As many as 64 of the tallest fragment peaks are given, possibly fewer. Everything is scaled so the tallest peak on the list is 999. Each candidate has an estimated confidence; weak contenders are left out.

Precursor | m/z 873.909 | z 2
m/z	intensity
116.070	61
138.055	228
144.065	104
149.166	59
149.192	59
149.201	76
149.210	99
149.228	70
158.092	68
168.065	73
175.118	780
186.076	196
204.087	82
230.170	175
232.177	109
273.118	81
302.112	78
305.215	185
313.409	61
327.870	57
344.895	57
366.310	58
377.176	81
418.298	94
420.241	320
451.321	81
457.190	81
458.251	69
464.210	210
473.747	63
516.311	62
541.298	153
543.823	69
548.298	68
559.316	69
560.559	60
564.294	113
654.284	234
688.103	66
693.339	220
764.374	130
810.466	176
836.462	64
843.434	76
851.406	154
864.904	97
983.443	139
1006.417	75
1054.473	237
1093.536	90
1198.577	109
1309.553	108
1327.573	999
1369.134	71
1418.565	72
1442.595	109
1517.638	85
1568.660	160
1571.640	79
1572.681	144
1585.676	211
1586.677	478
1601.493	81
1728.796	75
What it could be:
#1 (tmtpro)-DGSEASLEW(kyn)SSDR (90%)
PTMs: a TMTpro tag on the N-terminus and oxidation to kynurenine on W9; Molecular formula: C65[13C]7H112N18[15N]2O30; Calculated mass: 1745.8029 Da; Intensity explained: 47%; Source protein: Laminin subunit gamma-1 (Lamc1, P02468); Neutral mass: 1745.803 Da; Residues the ladder does not order: G2-S3, L7-E8, S11-D12
Peak labels:
mz,ion
1327.573,y12
175.118,y1
420.241,b1
1054.473,y9
654.284,y5
693.339,b4
464.210,y4
305.215,cleaved tag
851.406,b6
983.443,y8
764.374,b5
564.294,b3
1309.553,y12-H2O
864.904,precursor-H2O^2
1093.536,b8
377.176,y3
273.118,y2-NH3
158.092,y1-NH3

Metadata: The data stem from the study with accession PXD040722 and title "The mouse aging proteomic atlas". Sample organism: Mus musculus. Proteins were proteolysed with trypsin. Measurements were performed with Orbitrap Fusion Lumos as the instrument.